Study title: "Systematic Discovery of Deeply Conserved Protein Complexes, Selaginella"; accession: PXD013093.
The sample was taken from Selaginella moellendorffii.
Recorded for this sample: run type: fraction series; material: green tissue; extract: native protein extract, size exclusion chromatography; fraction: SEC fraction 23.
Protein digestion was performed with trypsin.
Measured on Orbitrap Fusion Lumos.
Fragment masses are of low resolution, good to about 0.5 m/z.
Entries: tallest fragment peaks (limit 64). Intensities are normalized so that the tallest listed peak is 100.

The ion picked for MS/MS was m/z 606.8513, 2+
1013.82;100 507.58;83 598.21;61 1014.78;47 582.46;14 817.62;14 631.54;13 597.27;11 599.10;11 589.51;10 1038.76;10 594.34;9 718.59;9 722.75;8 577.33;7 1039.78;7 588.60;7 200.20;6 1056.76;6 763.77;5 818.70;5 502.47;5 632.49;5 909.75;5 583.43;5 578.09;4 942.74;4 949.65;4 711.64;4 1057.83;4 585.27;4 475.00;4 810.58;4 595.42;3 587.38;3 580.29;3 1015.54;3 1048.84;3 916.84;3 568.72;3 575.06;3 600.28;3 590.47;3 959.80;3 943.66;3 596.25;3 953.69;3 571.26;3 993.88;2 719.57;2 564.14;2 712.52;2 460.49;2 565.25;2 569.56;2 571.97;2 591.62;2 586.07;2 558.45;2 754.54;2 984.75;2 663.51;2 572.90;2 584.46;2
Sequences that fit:
1) AKPVVEETALR (confident)
PTMs: none
Monoisotopic mass: 1211.6874 Da
Share of listed intensity explained: 63%
Backbone bonds with an ion: 6 of 10
Stretches of unproven order: A1-K2, P3-V4, T8-L10
Annotation: [(200.20, "b2"), (460.49, "y4"), (507.58, "y9 2+"), (589.51, "y5"), (590.47, "y5 iso1"), (598.21, "precursor-H2O 2+"), (718.59, "y6"), (719.57, "y6 iso1"), (817.62, "y7"), (818.70, "y7 iso1"), (1013.82, "y9"), (1014.78, "y9 iso1"), (1038.76, "b10"), (1039.78, "b10 iso1")]